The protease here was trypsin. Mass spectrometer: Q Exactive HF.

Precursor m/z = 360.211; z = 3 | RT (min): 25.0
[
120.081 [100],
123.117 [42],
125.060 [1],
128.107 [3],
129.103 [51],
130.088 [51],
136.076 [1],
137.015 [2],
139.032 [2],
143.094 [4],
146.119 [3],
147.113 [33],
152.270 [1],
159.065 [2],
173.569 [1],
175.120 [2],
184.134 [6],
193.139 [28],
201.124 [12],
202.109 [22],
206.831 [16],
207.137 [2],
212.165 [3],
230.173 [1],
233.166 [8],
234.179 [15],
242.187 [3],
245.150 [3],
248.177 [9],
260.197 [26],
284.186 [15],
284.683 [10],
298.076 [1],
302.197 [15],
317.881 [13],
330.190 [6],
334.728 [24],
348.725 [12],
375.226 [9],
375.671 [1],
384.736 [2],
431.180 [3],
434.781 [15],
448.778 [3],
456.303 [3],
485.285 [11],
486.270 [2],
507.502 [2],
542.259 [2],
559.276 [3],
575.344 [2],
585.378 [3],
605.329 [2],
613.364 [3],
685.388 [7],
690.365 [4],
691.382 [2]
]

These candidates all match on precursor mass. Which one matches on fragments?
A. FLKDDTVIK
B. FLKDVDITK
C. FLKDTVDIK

C
A count of matched b and y ions gives 4 for A, 3 for B and 6 for C.

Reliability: 0.99
Annotation:
m/z 147.113: y(1)
m/z 260.197: y(2)
m/z 375.226: y(3)
m/z 575.344: y(5)
m/z 690.365: y(6)
m/z 605.329: b(5)
m/z 129.103: y(1)-H2O
m/z 130.088: y(1)-NH3
m/z 242.187: y(2)-H2O
m/z 486.270: b(4)-H2O
m/z 233.166: a(2)
m/z 431.180: internal-DTVD
m/z 120.081: immonium F